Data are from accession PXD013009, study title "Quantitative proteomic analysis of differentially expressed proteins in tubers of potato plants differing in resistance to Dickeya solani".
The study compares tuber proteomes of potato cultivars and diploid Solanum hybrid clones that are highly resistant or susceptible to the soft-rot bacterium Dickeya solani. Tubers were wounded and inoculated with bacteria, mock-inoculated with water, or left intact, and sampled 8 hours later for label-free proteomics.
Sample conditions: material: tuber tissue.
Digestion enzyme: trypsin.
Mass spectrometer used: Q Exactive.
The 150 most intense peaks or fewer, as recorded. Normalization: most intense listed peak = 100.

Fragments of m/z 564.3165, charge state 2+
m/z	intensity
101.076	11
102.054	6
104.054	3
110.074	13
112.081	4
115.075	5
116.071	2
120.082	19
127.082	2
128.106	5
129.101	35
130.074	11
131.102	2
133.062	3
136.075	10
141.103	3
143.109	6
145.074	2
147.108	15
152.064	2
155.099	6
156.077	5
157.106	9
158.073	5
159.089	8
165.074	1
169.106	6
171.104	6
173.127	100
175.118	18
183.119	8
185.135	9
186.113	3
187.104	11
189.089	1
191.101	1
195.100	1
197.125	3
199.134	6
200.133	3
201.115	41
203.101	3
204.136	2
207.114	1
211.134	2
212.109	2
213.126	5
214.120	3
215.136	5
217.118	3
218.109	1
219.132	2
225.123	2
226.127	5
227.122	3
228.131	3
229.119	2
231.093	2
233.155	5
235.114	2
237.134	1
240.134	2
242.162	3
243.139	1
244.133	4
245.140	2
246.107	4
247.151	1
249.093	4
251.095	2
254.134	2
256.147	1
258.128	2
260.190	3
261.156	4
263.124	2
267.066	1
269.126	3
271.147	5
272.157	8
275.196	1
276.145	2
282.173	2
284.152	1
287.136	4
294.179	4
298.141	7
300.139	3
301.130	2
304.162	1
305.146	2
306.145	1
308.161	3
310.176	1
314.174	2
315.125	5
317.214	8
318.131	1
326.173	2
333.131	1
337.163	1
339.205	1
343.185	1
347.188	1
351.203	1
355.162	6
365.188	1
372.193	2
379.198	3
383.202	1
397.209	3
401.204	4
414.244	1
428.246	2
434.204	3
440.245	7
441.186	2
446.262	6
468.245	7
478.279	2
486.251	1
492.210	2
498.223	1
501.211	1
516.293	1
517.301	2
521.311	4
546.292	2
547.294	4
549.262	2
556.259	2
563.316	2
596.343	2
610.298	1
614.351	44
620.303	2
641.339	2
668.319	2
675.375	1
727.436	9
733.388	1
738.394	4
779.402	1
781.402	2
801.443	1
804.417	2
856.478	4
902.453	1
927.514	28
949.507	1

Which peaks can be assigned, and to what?
204.136,y_2
446.262,y_4
517.301,y_5
614.351,y_6
727.436,y_7
856.478,y_8
215.136,b_2
272.157,b_3
401.204,b_4
129.101,y_1-H2O
428.246,y_4-H2O
596.343,y_6-H2O
102.054,E immonium

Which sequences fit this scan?
LTGELPAELGK
Confidence: very strong